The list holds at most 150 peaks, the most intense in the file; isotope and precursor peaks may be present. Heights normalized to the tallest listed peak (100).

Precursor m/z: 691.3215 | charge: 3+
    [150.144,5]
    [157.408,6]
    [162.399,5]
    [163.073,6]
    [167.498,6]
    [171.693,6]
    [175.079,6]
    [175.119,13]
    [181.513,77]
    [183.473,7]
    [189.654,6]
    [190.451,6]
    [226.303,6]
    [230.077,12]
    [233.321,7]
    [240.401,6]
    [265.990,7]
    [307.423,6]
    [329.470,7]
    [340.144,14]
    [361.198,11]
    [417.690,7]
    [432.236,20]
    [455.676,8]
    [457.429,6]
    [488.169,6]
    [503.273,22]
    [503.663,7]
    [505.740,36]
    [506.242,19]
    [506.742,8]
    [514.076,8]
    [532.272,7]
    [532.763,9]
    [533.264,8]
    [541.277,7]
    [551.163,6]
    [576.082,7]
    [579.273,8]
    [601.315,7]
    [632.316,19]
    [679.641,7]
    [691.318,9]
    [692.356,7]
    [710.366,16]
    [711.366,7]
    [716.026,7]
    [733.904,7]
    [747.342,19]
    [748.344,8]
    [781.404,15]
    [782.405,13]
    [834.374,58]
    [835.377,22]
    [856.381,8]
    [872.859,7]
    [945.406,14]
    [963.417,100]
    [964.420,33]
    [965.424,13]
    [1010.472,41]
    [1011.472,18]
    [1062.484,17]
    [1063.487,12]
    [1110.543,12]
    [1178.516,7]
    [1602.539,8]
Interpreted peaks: 175.119 [y1 +R]; 361.198 [y2 +W]; 432.236 [y3 +A]; 503.273 [y4 +A]; 632.316 [y5 +E]; 747.342 [y6 +D]; 834.374 [y7 +S]; 417.690 [y7++]; 963.417 [y8 +E]; 1062.484 [y9 +V]; 340.144 [b3 +MHA]; 710.366 [b7]; 781.404 [b8 +A]; 1010.472 [b10 +ND]; 505.740 [b10++]; 856.381 [b17++]; 945.406 [y8-H2O]; 579.273 [b6-H2O]; 691.318 [precursor+++]; 230.077 [internal-ND]; 506.242 [b10++ M+1]; 506.742 [b10++ M+2]; 711.366 [b7 M+1]; 748.344 [y6 M+1]; 782.405 [b8 M+1]; 835.377 [y7 M+1]; 964.420 [y8 M+1]; 965.424 [y8 M+2]; 1011.472 [b10 M+1]; 1063.487 [y9 M+1]
Best match: MHALGSLANDVESDEAAWR (0.99)
PTMs: none
Molecular formula: C87H134N26O31S
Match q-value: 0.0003
Order not shown by the fragments: M1-A3, L4-L7, N9-D10

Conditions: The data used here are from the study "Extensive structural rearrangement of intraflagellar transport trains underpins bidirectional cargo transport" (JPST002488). Material from Chlamydomonas reinhardtii was analysed. Recorded for this sample: strain: CC-4422 (dhc1b-3, mt+); genotype: dhc1b-3 temperature-sensitive dynein-2 heavy chain mutant; material: cilia; treatment: 34 °C for 10 hours, in situ DSSO cross-linking; medium: Tris-acetate-phosphate (TAP); extract: DSSO cross-linked peptides, size exclusion chromatography fraction; fraction: SEC B12. The proteins had been digested by trypsin. Run on Orbitrap Eclipse.